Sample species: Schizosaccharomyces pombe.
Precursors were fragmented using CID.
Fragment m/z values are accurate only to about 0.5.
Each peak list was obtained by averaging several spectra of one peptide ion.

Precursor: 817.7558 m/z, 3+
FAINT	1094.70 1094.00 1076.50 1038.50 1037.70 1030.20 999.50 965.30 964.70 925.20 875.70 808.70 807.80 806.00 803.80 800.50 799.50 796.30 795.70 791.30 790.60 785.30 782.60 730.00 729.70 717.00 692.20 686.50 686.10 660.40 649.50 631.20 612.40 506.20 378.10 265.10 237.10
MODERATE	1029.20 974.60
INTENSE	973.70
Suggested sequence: TYIQPVGLFINNQHVDSVHGGR
Posterior probability: 90%
Formula: C109H167N33O32
Residues whose order the peaks leave open: T1-Y2, G7-L8, N11-D16, S17-R22
Annotation: 612.40: y6, 660.40: y12++, 717.00: y13++, 790.60: y14++, 875.70: y16++, 925.20: y17++, 973.70: y18++, 649.50: y18+++, 1037.70: y19++, 692.20: y19+++, 1094.00: y20++, 265.10: b2, 378.10: b3, 506.20: b4, 686.10: y19-H2O+++, 237.10: a2